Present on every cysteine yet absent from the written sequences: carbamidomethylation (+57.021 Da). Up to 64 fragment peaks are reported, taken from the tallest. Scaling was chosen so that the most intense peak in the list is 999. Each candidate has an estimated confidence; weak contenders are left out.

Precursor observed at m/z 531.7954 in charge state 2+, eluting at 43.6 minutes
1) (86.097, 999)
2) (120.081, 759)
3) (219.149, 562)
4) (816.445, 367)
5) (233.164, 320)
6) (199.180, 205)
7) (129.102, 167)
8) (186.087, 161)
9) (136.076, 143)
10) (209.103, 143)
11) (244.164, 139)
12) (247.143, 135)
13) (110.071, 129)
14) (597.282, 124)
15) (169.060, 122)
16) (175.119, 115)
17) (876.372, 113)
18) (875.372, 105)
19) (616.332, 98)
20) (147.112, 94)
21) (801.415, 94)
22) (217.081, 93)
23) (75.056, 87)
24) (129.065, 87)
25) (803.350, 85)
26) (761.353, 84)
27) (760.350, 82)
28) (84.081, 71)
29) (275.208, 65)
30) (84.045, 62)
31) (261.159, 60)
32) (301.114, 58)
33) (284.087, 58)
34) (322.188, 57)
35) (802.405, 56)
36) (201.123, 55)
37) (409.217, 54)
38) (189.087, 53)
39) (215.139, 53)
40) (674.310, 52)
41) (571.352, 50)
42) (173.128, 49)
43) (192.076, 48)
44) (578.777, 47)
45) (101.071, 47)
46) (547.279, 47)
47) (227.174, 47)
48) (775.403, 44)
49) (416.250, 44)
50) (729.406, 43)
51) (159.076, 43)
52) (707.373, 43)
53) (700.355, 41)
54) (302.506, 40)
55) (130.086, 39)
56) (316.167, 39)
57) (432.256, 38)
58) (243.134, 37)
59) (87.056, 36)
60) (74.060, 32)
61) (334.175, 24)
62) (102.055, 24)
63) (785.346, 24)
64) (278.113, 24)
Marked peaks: immonium T 74.060 | immonium E-H2O 84.045 | immonium K-NH3 84.081 | immonium L/I 86.097 | immonium E 102.055 | immonium F 120.081 | y_1-H2O 129.102 | y_1-NH3 130.086 | y_1 147.112 | int. SL-CO 173.128 | int. SL 201.123 | a_2 219.149 | y_2 244.164 | b_2 247.143 | b_3-H2O 316.167 | b_3 334.175 | y_4 416.250 | y_6 616.332 | y_7 729.406 | b_8-H2O 801.415 | y_8 816.445
Peptide: FVSLAETAPK, 0.99
PTMs: none | Precursor mass error: +0.5 ppm | Share of listed intensity explained: 53% | Bonds covered: 6 of 9 | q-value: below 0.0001 | Organism: Nasonia vitripennis | Residues whose order the peaks leave open: F1-V2, A5-E6, T7-A8
Probably co-isolated: GQDYGMFSR (2+, m/z 530.73): y_1 175.119 | b_2 186.087 | b_3 301.114 | y_3 409.217 | y_5 597.282 | y_7 875.372

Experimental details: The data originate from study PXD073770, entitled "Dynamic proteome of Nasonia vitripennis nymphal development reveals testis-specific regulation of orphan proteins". Source species: Nasonia vitripennis. The peptides result from digestion with trypsin. The spectra were recorded on Q Exactive HF.